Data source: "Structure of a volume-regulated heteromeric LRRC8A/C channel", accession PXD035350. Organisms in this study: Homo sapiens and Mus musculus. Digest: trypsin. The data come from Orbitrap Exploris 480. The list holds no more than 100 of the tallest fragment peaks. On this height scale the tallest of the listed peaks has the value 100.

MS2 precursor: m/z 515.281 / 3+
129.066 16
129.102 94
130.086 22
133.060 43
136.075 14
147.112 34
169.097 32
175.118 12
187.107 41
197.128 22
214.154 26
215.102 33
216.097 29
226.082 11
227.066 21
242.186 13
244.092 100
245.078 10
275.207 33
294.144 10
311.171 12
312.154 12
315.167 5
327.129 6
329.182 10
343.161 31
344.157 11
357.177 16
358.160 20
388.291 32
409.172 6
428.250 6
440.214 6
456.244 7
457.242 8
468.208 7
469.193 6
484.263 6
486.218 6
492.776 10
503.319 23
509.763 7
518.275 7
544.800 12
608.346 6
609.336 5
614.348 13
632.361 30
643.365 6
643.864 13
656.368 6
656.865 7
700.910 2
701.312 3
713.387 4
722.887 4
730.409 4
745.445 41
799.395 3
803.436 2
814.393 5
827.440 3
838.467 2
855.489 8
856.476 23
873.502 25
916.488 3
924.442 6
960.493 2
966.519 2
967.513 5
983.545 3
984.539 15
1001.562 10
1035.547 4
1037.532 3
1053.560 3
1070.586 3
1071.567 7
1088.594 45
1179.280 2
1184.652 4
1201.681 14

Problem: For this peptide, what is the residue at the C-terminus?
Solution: It is lysine (K).

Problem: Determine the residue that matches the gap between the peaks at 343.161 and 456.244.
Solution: The observed gap, 113.083, agrees with the residue mass of leucine or isoleucine (L/I), 113.084.

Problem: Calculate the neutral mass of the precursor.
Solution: Taking the proton mass 1.00728 off the m/z and then multiplying by 3 gives 1542.821 Da.

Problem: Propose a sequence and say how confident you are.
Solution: VDQLSQQLEDLKK, confident

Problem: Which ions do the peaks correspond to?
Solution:
147.112 → y(1)
275.207 → y(2)
388.291 → y(3)
503.319 → y(4)
632.361 → y(5)
745.445 → y(6)
873.502 → y(7)
1001.562 → y(8)
1088.594 → y(9)
544.800 → y(9)^2
1201.681 → y(10)
722.887 → y(12)^2
215.102 → b(2)
343.161 → b(3)
456.244 → b(4)
799.395 → b(7)
129.102 → y(1)-H2O
130.086 → y(1)-NH3
614.348 → y(5)-H2O
855.489 → y(7)-H2O
856.476 → y(7)-NH3
428.250 → y(7)-H2O^2
983.545 → y(8)-H2O
984.539 → y(8)-NH3
492.776 → y(8)-NH3^2
1070.586 → y(9)-H2O
1071.567 → y(9)-NH3
1184.652 → y(10)-NH3
656.368 → y(11)-H2O^2
656.865 → y(11)-NH3^2
187.107 → a(2)
315.167 → a(3)
216.097 → internal SQ
227.066 → internal ED-H2O
242.186 → internal LK
244.092 → internal DQ
245.078 → internal ED
311.171 → internal QLS-H2O
329.182 → internal QLS
344.157 → internal SQQ
357.177 → internal DQL
358.160 → internal LED
457.242 → internal QLSQ
486.218 → internal QLED

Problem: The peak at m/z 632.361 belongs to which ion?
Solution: m/z 632.361 = y(5); the last 5 residues (EDLKK), charge 1+.

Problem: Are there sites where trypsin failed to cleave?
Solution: n = 1; after K12.